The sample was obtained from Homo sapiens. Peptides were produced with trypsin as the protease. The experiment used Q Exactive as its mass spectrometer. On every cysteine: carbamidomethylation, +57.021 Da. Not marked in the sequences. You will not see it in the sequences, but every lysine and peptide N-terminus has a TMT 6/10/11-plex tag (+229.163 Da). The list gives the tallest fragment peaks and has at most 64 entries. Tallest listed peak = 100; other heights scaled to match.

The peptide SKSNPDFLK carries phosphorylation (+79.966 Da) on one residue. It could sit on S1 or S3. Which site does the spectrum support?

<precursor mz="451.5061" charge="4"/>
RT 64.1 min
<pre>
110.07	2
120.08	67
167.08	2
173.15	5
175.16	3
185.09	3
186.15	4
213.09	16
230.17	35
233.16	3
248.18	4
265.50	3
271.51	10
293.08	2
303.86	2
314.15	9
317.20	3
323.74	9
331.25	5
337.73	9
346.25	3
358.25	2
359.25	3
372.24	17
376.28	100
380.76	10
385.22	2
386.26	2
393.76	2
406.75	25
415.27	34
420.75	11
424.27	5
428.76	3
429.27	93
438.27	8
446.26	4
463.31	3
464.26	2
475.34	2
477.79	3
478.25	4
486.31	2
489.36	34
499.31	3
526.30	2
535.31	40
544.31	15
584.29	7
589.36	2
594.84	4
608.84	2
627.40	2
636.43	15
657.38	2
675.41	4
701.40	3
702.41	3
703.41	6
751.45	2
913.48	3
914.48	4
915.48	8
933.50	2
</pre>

Checked against b1 at 317.20 and b2^2+ at 337.73: S3 fits, no fit for S1. Result: site S3, SKS[+79.9663]NPDFLK.

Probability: 0.98
Explained peaks: 376.28 (y1), 489.36 (y2), 636.43 (y3), 751.45 (y4), 317.20 (b1), 337.73 (b2^2+), 478.25 (b4^2+), 584.29 (b6^2+), 359.25 (y1-NH3), 372.24 (b3-H3PO4^2+), 429.27 (b4-H3PO4^2+), 477.79 (b5-H3PO4^2+), 535.31 (b6-H3PO4^2+), 608.84 (b7-H3PO4^2+), 185.09 (internal PD-CO), 213.09 (internal PD), 120.08 (imm. F), 230.17 (whole tag)